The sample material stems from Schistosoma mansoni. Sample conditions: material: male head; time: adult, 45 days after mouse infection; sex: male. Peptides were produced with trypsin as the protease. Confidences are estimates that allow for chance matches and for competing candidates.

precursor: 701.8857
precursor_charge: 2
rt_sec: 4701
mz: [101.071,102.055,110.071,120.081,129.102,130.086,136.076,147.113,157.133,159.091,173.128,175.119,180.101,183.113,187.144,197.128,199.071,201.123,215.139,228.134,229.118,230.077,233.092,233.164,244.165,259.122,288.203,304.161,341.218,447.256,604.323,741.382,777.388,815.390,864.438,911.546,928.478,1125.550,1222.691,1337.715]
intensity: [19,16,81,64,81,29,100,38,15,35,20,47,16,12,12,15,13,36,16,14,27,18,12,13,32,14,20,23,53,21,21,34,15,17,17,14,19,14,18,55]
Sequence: IDIENIHNLPPK
Conf.: fairly confident
PTMs: none | Chemical formula: C63H103N17O19 | Error: -3.4 ppm | Explained intensity: 35% | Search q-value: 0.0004 | Protein match: Phosphatidylinositol transfer protein (A0A3Q0KMP2) | Position in protein: 134-145 | Organism: Schistosoma mansoni | Order not fixed by the main ion series: I1-D2, I3-L9
Peaks accounted for: 147.113 y1, 244.165 y2, 341.218 y3, 229.118 b2, 129.102 y1-H2O, 130.086 y1-NH3, 201.123 a2, 102.055 immonium E, 110.071 immonium H